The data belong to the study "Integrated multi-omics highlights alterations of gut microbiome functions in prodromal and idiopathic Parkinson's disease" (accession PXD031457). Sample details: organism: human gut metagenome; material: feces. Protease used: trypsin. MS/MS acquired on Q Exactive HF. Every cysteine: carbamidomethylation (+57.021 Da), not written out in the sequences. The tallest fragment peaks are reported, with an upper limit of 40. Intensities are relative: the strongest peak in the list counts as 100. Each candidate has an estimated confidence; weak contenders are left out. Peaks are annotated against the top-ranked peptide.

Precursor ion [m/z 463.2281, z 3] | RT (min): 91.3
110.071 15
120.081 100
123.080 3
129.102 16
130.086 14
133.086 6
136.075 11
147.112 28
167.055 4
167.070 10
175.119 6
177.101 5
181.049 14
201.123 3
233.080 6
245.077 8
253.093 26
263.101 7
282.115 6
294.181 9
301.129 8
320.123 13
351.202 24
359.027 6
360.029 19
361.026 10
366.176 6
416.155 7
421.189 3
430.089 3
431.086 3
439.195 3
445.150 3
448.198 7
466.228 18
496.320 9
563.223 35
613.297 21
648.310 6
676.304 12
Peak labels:
147.112,y1 +K
294.181,y2 +F
351.202,y3 +G
466.228,y4 +D
613.297,y5 +F
448.198,b3 +FYH
563.223,b4 +D
282.115,b4(2+)
676.304,b5 +I
129.102,y1-H2O
130.086,y1-NH3
648.310,a5
253.093,internal HD
263.101,internal FD
301.129,internal YH
320.123,internal FDG
366.176,internal HDI
416.155,internal YHD
110.071,immonium H
120.081,immonium F
136.075,immonium Y
Candidates:
1. FYHDIVFDGFK (prob. 99%)
Modifications: none
Formula: C69H90N14O17
Calculated mass: 1386.6608 Da
Precursor mass error: +1.2 ppm
Share of listed intensity explained: 76%
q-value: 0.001
Neutral mass: 1386.662 Da
Order taken from the database: F1-H3